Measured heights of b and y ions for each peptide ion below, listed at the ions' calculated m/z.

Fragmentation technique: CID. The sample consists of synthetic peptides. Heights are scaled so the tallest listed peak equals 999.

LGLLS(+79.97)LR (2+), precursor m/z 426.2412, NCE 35
MZ = 171.113, relInt = 480, ion = b2
MZ = 175.119, relInt = 230, ion = y1
MZ = 284.197, relInt = 739, ion = b3
MZ = 284.646, relInt = 150, ion = y4++
MZ = 288.203, relInt = 380, ion = y2
MZ = 341.188, relInt = 999, ion = y5++
MZ = 369.699, relInt = 470, ion = y6++
MZ = 397.281, relInt = 360, ion = b4
MZ = 455.201, relInt = 889, ion = y3
MZ = 564.279, relInt = 50, ion = b5
MZ = 568.285, relInt = 939, ion = y4
MZ = 677.363, relInt = 40, ion = b6
MZ = 681.370, relInt = 569, ion = y5
MZ = 738.391, relInt = 699, ion = y6

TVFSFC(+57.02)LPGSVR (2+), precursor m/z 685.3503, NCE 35
MZ = 201.123, relInt = 24, ion = b2
MZ = 348.192, relInt = 49, ion = b3
MZ = 361.219, relInt = 24, ion = y3
MZ = 418.241, relInt = 73, ion = y4
MZ = 435.224, relInt = 49, ion = b4
MZ = 468.242, relInt = 49, ion = y8++
MZ = 511.758, relInt = 24, ion = y9++
MZ = 515.294, relInt = 999, ion = y5
MZ = 582.292, relInt = 73, ion = b5
MZ = 585.292, relInt = 999, ion = y10++
MZ = 628.378, relInt = 244, ion = y6
MZ = 634.826, relInt = 49, ion = y11++
MZ = 742.323, relInt = 73, ion = b6
MZ = 788.408, relInt = 463, ion = y7
MZ = 855.407, relInt = 244, ion = b7
MZ = 935.477, relInt = 195, ion = y8
MZ = 952.460, relInt = 195, ion = b8
MZ = 1009.481, relInt = 49, ion = b9
MZ = 1022.509, relInt = 292, ion = y9
MZ = 1096.513, relInt = 24, ion = b10
MZ = 1169.577, relInt = 195, ion = y10
MZ = 1195.582, relInt = 49, ion = b11

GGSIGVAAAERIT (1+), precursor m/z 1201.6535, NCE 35
MZ = 389.251, relInt = 80, ion = y3
MZ = 542.293, relInt = 30, ion = b7
MZ = 589.330, relInt = 20, ion = y5
MZ = 613.330, relInt = 20, ion = b8
MZ = 660.367, relInt = 40, ion = y6
MZ = 684.367, relInt = 20, ion = b9
MZ = 731.405, relInt = 20, ion = y7
MZ = 813.410, relInt = 30, ion = b10
MZ = 830.473, relInt = 20, ion = y8
MZ = 887.495, relInt = 40, ion = y9
MZ = 969.511, relInt = 999, ion = b11
MZ = 1000.579, relInt = 50, ion = y10
MZ = 1082.595, relInt = 549, ion = b12
MZ = 1087.611, relInt = 80, ion = y11
MZ = 1144.632, relInt = 30, ion = y12

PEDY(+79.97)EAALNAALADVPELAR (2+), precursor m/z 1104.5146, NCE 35
MZ = 342.130, relInt = 20, ion = b3
MZ = 359.240, relInt = 70, ion = y3
MZ = 488.283, relInt = 30, ion = y4
MZ = 585.159, relInt = 999, ion = b4
MZ = 620.338, relInt = 10, ion = y12++
MZ = 676.880, relInt = 20, ion = y13++
MZ = 684.404, relInt = 719, ion = y6
MZ = 712.399, relInt = 10, ion = y14++
MZ = 714.202, relInt = 150, ion = b5
MZ = 785.239, relInt = 160, ion = b6
MZ = 799.431, relInt = 460, ion = y7
MZ = 856.276, relInt = 320, ion = b7
MZ = 870.468, relInt = 889, ion = y8
MZ = 933.953, relInt = 60, ion = y17++
MZ = 969.360, relInt = 400, ion = b8
MZ = 983.552, relInt = 559, ion = y9
MZ = 991.467, relInt = 30, ion = y18++
MZ = 1054.589, relInt = 629, ion = y10
MZ = 1055.988, relInt = 170, ion = y19++
MZ = 1083.403, relInt = 240, ion = b9
MZ = 1125.626, relInt = 390, ion = y11
MZ = 1154.440, relInt = 240, ion = b10
MZ = 1225.477, relInt = 160, ion = b11
MZ = 1239.669, relInt = 749, ion = y12
MZ = 1338.561, relInt = 290, ion = b12
MZ = 1352.753, relInt = 440, ion = y13
MZ = 1409.599, relInt = 230, ion = b13
MZ = 1423.790, relInt = 340, ion = y14
MZ = 1494.828, relInt = 110, ion = y15
MZ = 1524.625, relInt = 410, ion = b14
MZ = 1623.870, relInt = 519, ion = y16
MZ = 1849.789, relInt = 20, ion = b17
MZ = 1866.900, relInt = 30, ion = y17